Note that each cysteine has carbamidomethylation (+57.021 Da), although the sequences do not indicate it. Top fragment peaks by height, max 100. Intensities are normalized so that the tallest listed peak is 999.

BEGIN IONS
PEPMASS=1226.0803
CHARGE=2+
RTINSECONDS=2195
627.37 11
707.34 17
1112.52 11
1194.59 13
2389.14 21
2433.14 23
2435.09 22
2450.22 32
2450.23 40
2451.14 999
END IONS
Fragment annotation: {"707.34": "y6", "627.37": "b6", "2451.14": "p"}
Proposed peptides:
1. IDSIVVSTQHDDFGTEGEM(+15.99)LNK: 0.60
Observed mass: 2450.146 Da

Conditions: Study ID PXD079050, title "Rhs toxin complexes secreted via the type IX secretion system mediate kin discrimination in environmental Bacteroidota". The sample originates from Chryseobacterium nematophagum. Recorded for this sample: material: culture supernatant (secreted proteins); time: overnight culture; extract: TCA precipitation. The proteins had been digested by trypsin. Instrument of acquisition: timsTOF HT.